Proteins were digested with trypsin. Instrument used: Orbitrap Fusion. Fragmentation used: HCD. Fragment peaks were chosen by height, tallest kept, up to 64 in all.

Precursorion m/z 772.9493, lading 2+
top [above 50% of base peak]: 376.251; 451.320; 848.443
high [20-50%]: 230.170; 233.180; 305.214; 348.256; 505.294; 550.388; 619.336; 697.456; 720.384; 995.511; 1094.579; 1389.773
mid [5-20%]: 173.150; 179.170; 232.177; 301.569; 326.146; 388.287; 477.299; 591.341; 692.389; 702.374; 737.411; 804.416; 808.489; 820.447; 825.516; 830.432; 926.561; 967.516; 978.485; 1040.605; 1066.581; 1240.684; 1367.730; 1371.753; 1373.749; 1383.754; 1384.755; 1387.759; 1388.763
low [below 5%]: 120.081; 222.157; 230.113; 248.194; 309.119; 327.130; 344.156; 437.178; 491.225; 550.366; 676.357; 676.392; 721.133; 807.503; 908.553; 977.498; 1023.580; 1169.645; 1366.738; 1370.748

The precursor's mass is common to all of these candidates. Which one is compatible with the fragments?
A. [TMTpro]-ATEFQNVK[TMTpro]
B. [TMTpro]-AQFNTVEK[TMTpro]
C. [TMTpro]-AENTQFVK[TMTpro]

Answer: C, [TMTpro]-AENTQFVK[TMTpro]. b and y ions matched: 7 for A, 4 for B and 14 for C.

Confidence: 99%
Matched peaks:
* 120.081 = imm(F)
* 230.113 = int. TQ
* 305.214 = whole tag
* 326.146 = int. NTQ-H2O
* 344.156 = int. NTQ
* 348.256 = a1
* 376.251 = b1
* 451.320 = y1
* 477.299 = a2
* 491.225 = int. NTQF
* 505.294 = b2
* 550.388 = y2
* 591.341 = a3
* 619.336 = b3
* 692.389 = a4
* 697.456 = y3
* 702.374 = b4-H2O
* 720.384 = b4
* 807.503 = y4-H2O
* 808.489 = y4-NH3
* 820.447 = a5
* 825.516 = y4
* 830.432 = b5-H2O
* 848.443 = b5
* 908.553 = y5-H2O
* 926.561 = y5
* 967.516 = a6
* 977.498 = b6-H2O
* 978.485 = b6-NH3
* 995.511 = b6
* 1023.580 = y6-NH3
* 1040.605 = y6
* 1066.581 = a7
* 1094.579 = b7
* 1169.645 = y7